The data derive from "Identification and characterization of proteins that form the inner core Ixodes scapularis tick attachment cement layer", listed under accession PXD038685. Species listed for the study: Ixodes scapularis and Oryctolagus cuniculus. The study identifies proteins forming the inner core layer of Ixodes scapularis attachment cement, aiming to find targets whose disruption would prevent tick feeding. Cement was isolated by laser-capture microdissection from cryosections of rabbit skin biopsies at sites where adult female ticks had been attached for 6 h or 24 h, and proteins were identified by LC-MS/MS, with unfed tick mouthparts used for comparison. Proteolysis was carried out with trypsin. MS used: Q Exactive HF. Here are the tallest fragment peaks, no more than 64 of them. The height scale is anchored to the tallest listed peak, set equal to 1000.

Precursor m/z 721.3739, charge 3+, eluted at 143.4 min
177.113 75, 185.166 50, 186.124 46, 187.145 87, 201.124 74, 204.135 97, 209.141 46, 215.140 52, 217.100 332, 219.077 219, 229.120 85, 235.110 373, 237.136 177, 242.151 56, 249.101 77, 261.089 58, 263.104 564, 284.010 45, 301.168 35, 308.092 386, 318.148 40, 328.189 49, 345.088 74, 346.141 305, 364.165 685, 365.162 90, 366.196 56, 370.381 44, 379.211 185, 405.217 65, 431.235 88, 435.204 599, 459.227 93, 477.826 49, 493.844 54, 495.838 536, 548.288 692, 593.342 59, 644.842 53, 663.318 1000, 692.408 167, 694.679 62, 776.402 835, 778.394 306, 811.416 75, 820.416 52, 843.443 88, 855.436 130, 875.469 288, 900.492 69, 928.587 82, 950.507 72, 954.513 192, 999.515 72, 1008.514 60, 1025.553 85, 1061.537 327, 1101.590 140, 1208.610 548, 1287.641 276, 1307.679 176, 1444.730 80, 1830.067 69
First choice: FDTIIQHVFGEVLDLAC(cam)GK, probability 0.99
Modified residues: carbamidomethylation on C17; Theoretical neutral mass: 2161.0878 Da; Source protein: Uncharacterized protein (IscW_ISCW023167, B7QH80); Species: Ixodes scapularis; Precursor neutral mass: 2161.100 Da
Peak assignments: 663.32 (y(6)), 776.40 (y(7)), 548.29 (y(5)), 364.17 (y(3)), 435.20 (y(4)), 263.10 (b(2)), 1208.61 (y(11)), 235.11 (a(2)), 1061.54 (y(10)), 778.39 (y(14)-17(2+)), 346.14 (b(3)-18), 875.47 (y(8)), 1287.64 (b(11)), 954.51 (b(8)), 379.21 (internal IQH), 237.14 (internal HV), 1307.68 (y(12)), 1101.59 (b(9)), 855.44 (b(7)), 204.14 (y(2)), 459.23 (b(4)-18), 843.44 (y(15)(2+)), 187.15 (internal TI-28), 229.12 (internal EV), 1444.73 (y(13)), 201.12 (internal EV-28), 950.51 (y(17)(2+)), 999.52 (y(18)-17(2+)), 1008.51 (b(18)(2+)), 242.15 (internal IQ), 215.14 (internal TI), 328.19 (internal VLD), 209.14 (internal HV-28), 186.12 (y(2)-18)